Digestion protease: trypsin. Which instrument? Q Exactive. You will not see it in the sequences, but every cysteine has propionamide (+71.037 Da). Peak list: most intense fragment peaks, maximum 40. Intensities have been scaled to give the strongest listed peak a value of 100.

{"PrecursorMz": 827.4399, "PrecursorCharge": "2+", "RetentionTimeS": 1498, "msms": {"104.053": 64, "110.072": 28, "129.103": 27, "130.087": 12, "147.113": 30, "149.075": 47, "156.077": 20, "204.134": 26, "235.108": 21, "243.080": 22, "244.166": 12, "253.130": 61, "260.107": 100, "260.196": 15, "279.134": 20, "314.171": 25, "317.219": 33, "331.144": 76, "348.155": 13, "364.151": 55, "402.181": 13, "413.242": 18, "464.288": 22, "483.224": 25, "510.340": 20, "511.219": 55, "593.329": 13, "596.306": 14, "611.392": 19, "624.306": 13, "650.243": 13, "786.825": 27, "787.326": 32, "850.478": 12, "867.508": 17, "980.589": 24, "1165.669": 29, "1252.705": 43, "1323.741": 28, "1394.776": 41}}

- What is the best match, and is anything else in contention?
  MQAASGQLQQTHLLK
Probability correct: 0.99
Lower-ranked matches: none

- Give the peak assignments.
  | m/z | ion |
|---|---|
| 260.107 | b2 |
| 331.144 | b3 |
| 104.053 | immonium M |
| 1252.705 | y11 |
| 1394.776 | y13 |
| 147.113 | y1 |
| 1165.669 | y10 |
| 110.072 | immonium H |
| 1323.741 | y12 |
| 129.103 | y1-H2O |
| 980.589 | y8 |
| 243.080 | b2-NH3 |
| 510.340 | y4 |
| 611.392 | y5 |
| 867.508 | y7 |
| 260.196 | y2 |
| 402.181 | b4 |
| 130.087 | y1-NH3 |
| 850.478 | y7-NH3 |

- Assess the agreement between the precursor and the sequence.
  Theoretical m/z = 827.4407, thus error = -1.0 ppm.

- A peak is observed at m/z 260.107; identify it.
  Ion: b2. m/z: 260.107. Corresponds to the first 2 residues (MQ), charge 1+.